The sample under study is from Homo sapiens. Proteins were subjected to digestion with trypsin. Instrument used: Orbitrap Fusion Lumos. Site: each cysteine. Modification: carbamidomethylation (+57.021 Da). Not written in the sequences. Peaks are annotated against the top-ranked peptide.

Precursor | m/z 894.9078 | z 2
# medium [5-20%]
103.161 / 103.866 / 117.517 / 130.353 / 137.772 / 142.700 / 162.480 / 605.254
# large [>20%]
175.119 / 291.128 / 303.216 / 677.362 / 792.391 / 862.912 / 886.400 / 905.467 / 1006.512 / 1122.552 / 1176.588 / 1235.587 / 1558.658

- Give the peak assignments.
  677.362 (y6); 862.912 (precursor-CH4SO(2+)); 792.391 (y7); 905.467 (y8); 303.216 (y2); 1006.512 (y9); 886.400 (precursor-NH3(2+)); 175.119 (y1); 1235.587 (y11)

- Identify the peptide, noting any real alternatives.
  KDM(+15.99)YNDTLN(+0.98)GSTEKR
ID confidence: confident, 99%

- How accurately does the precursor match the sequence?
  We calculate m/z 894.9071, so the error is +0.8 ppm.

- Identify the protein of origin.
  KH domain-containing RNA-binding protein QKI (QKI, Q96PU8), residues 54 to 68.